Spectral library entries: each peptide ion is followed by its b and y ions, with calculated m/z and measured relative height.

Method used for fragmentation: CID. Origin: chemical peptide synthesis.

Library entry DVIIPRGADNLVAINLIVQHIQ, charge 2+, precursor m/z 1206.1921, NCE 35
• (397.219 0.07) (y3)
• (441.271 0.01) (b4)
• (525.278 0.06) (y4)
• (538.324 0.01) (b5)
• (582.822 0.01) (b11²⁺)
• (624.346 0.12) (y5)
• (624.377 0.12) (y11²⁺)
• (632.356 0.01) (b12²⁺)
• (667.875 0.04) (b13²⁺)
• (680.919 0.01) (y12²⁺)
• (694.425 0.03) (b6)
• (724.417 0.06) (b14²⁺)
• (737.430 0.05) (y6)
• (751.446 0.01) (b7)
• (781.438 0.06) (b15²⁺)
• (795.454 0.01) (y14²⁺)
• (822.483 0.06) (b8)
• (830.973 0.01) (y15²⁺)
• (837.981 0.18) (b16²⁺)
• (850.515 0.04) (y7)
• (859.483 0.01) (y16²⁺)
• (894.523 0.07) (b17²⁺)
• (937.510 0.55) (b9)
• (937.534 0.55) (y17²⁺)
• (944.057 0.04) (b18²⁺)
• (964.557 0.19) (y8)
• (986.060 0.18) (y18²⁺)
• (1008.086 0.03) (b19²⁺)
• (1042.602 0.08) (y19²⁺)
• (1051.553 0.05) (b10)
• (1076.615 0.72) (b20²⁺)
• (1077.641 0.12) (y9)
• (1099.144 0.03) (y20²⁺)
• (1133.157 1.00) (b21²⁺)
• (1148.679 0.52) (y10)
• (1164.637 0.14) (b11)
• (1247.747 0.04) (y11)
• (1263.706 0.30) (b12)
• (1334.743 0.17) (b13)
• (1360.831 0.03) (y12)
• (1447.827 0.33) (b14)
• (1474.874 0.26) (y13)
• (1561.870 0.08) (b15)
• (1589.901 0.02) (y14)
• (1660.938 0.01) (y15)
• (1674.954 0.12) (b16)
• (1717.960 0.03) (y16)
• (1788.038 0.24) (b17)
• (1874.061 0.01) (y17)
• (1887.106 0.29) (b18)
• (1971.113 0.06) (y18)

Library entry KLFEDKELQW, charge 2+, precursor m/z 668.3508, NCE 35
• (205.097 0.08) (y1)
• (242.186 0.26) (b2)
• (317.166 0.03) (b5²⁺)
• (333.156 0.17) (y2)
• (352.192 0.01) (y5²⁺)
• (381.213 0.01) (b6²⁺)
• (389.255 0.25) (b3)
• (445.735 0.03) (b7²⁺)
• (446.240 0.07) (y3)
• (474.227 0.02) (y7²⁺)
• (502.277 0.18) (b8²⁺)
• (518.297 0.40) (b4)
• (547.761 0.02) (y8²⁺)
• (566.306 0.93) (b9²⁺)
• (575.282 0.44) (y4)
• (633.324 0.65) (b5)
• (703.377 0.36) (y5)
• (761.419 0.26) (b6)
• (818.404 0.49) (y6)
• (890.462 0.46) (b7)
• (947.447 0.36) (y7)
• (1003.546 0.93) (b8)
• (1094.515 1.00) (y8)
• (1131.604 0.33) (b9)
• (1207.599 0.59) (y9)

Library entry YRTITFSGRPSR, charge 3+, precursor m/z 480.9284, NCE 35
• (175.119 0.10) (y1)
• (180.106 0.02) (y3²⁺)
• (211.113 0.01) (b3²⁺)
• (258.156 0.01) (y4²⁺)
• (262.151 0.03) (y2)
• (286.667 0.04) (y5²⁺)
• (318.179 0.04) (b5²⁺)
• (320.172 0.12) (b2)
• (330.183 0.03) (y6²⁺)
• (359.204 0.41) (y3)
• (391.713 0.01) (b6²⁺)
• (403.717 0.11) (y7²⁺)
• (421.219 0.21) (b3)
• (435.229 0.02) (b7²⁺)
• (454.241 0.20) (y8²⁺)
• (463.740 0.12) (b8²⁺)
• (510.783 0.12) (y9²⁺)
• (515.305 0.03) (y4)
• (534.303 0.11) (b4)
• (541.791 0.23) (b9²⁺)
• (561.307 1.00) (y10²⁺)
• (572.326 0.02) (y5)
• (590.317 0.03) (b10²⁺)
• (633.833 0.19) (b11²⁺)
• (635.351 0.27) (b5)
• (639.357 0.01) (y11²⁺)
• (659.358 0.02) (y6)
• (782.420 0.10) (b6)
• (806.427 0.01) (y7)
• (869.452 0.03) (b7)
• (907.474 0.01) (y8)
• (926.473 0.03) (b8)
• (1020.559 0.01) (y9)

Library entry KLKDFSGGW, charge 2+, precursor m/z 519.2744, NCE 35
• (205.097 0.53) (y1)
• (242.186 0.16) (b2)
• (243.158 0.01) (b4²⁺)
• (262.119 0.36) (y2)
• (319.140 0.14) (y3)
• (360.208 0.05) (b6²⁺)
• (370.281 0.23) (b3)
• (398.685 0.01) (y7²⁺)
• (406.172 0.24) (y4)
• (417.229 0.06) (b8²⁺)
• (455.227 0.01) (y8²⁺)
• (485.308 0.36) (b4)
• (553.241 0.51) (y5)
• (632.377 0.29) (b5)
• (668.267 0.19) (y6)
• (719.409 0.29) (b6)
• (776.430 0.32) (b7)
• (796.362 0.71) (y7)
• (833.452 0.78) (b8)
• (909.446 1.00) (y8)

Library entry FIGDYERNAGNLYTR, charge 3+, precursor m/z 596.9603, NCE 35
• (175.119 0.01) (y1)
• (220.119 0.01) (y3²⁺)
• (261.160 0.04) (b2)
• (276.167 0.01) (y2)
• (318.181 0.01) (b3)
• (333.682 0.01) (y5²⁺)
• (362.193 0.01) (y6²⁺)
• (397.711 0.01) (y7²⁺)
• (433.208 0.01) (b4)
• (439.230 0.03) (y3)
• (441.211 0.01) (b7²⁺)
• (454.733 0.01) (y8²⁺)
• (498.233 0.01) (b8²⁺)
• (532.783 0.01) (y9²⁺)
• (533.751 0.01) (b9²⁺)
• (552.314 0.01) (y4)
• (562.262 0.01) (b10²⁺)
• (597.305 0.01) (y10²⁺)
• (619.283 0.01) (b11²⁺)
• (666.357 0.01) (y5)
• (675.826 0.02) (b12²⁺)
• (678.836 0.04) (y11²⁺)
• (723.378 0.02) (y6)
• (725.314 0.01) (b6)
• (736.350 0.03) (y12²⁺)
• (757.357 0.02) (b13²⁺)
• (764.861 1.00) (y13²⁺)
• (794.416 0.01) (y7)
• (821.403 0.02) (y14²⁺)
• (881.415 0.01) (b7)
• (908.458 0.01) (y8)
• (995.458 0.01) (b8)
• (1064.560 0.01) (y9)
• (1066.495 0.01) (b9)
• (1123.517 0.01) (b10)
• (1237.560 0.01) (b11)
• (1350.644 0.01) (b12)

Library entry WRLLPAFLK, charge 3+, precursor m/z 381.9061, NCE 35
• (147.113 0.01) (y1)
• (172.097 0.01) (b2²⁺)
• (204.136 0.01) (y3²⁺)
• (228.640 0.01) (b3²⁺)
• (260.197 0.01) (y2)
• (285.182 0.55) (b4²⁺)
• (288.181 1.00) (y5²⁺)
• (333.708 0.15) (b5²⁺)
• (343.188 0.01) (b2)
• (344.723 0.01) (y6²⁺)
• (369.227 0.09) (b6²⁺)
• (401.265 0.01) (y7²⁺)
• (407.265 0.08) (y3)
• (442.761 0.01) (b7²⁺)
• (456.272 0.12) (b3)
• (478.302 0.10) (y4)
• (479.316 0.09) (y8²⁺)
• (499.303 0.01) (b8²⁺)
• (569.356 0.37) (b4)
• (575.355 0.77) (y5)
• (666.409 0.01) (b5)
• (688.439 0.01) (y6)
• (737.446 0.01) (b6)
• (801.523 0.01) (y7)
• (884.514 0.01) (b7)

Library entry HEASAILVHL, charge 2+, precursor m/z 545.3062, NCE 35
• (267.109 0.26) (b2)
• (269.161 0.34) (y2)
• (305.153 0.01) (b6²⁺)
• (333.221 0.01) (y6²⁺)
• (338.146 0.03) (b3)
• (361.695 0.03) (b7²⁺)
• (368.229 0.09) (y3)
• (411.229 0.03) (b8²⁺)
• (412.255 0.01) (y8²⁺)
• (425.178 0.02) (b4)
• (479.759 1.00) (b9²⁺)
• (481.313 0.10) (y4)
• (496.215 0.04) (b5)
• (594.397 0.03) (y5)
• (609.299 0.10) (b6)
• (665.434 0.03) (y6)
• (722.383 0.20) (b7)
• (752.466 0.10) (y7)
• (821.452 0.65) (b8)
• (823.504 0.45) (y8)
• (952.546 0.15) (y9)
• (958.510 0.01) (b9)

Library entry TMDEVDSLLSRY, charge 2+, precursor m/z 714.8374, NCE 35
• (233.095 0.04) (b2)
• (338.182 0.11) (y2)
• (348.122 0.07) (b3)
• (425.214 0.42) (y3)
• (427.224 0.02) (y7²⁺)
• (476.759 0.01) (y8²⁺)
• (477.165 0.10) (b4)
• (538.298 0.41) (y4)
• (541.280 0.01) (y9²⁺)
• (576.233 0.13) (b5)
• (598.793 0.01) (y10²⁺)
• (624.300 1.00) (b11²⁺)
• (651.382 0.11) (y5)
• (664.314 0.01) (y11²⁺)
• (691.260 0.13) (b6)
• (738.414 0.20) (y6)
• (778.292 0.03) (b7)
• (853.441 0.53) (y7)
• (891.376 0.12) (b8)
• (952.510 0.17) (y8)
• (1004.461 0.17) (b9)
• (1081.552 0.07) (y9)
• (1091.493 0.04) (b10)
• (1196.579 0.30) (y10)
• (1247.594 0.07) (b11)
• (1327.620 0.01) (y11)

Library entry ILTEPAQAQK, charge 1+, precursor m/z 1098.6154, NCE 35
• (328.223 0.01) (b3)
• (346.208 0.02) (y3)
• (457.266 0.06) (b4)
• (474.267 0.05) (y4)
• (545.304 0.02) (y5)
• (554.318 0.01) (b5)
• (625.356 0.09) (b6)
• (642.357 1.00) (y6)
• (753.414 0.12) (b7)
• (771.400 0.06) (y7)
• (824.451 0.07) (b8)
• (872.447 0.19) (y8)
• (952.510 0.07) (b9)
• (985.531 0.03) (y9)

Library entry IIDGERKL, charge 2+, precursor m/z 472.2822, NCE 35
• (132.102 0.01) (y1)
• (227.175 0.04) (b2)
• (260.197 0.01) (y2)
• (273.174 0.01) (y4²⁺)
• (301.685 0.02) (y5²⁺)
• (342.202 0.03) (b3)
• (359.198 0.09) (y6²⁺)
• (399.224 0.05) (b4)
• (406.735 0.24) (b7²⁺)
• (415.740 0.09) (y7²⁺)
• (416.298 0.07) (y3)
• (528.266 0.01) (b5)
• (545.341 0.01) (y4)
• (602.362 0.05) (y5)
• (684.367 0.06) (b6)
• (717.389 0.23) (y6)
• (812.462 1.00) (b7)
• (830.473 0.03) (y7)

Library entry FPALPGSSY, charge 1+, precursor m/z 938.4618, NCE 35
• (510.219 0.89) (y5)
• (526.302 0.08) (b5)
• (583.324 0.14) (b6)
• (623.304 1.00) (y6)
• (670.356 0.29) (b7)
• (694.341 0.04) (y7)
• (757.388 0.37) (b8)
• (791.393 0.18) (y8)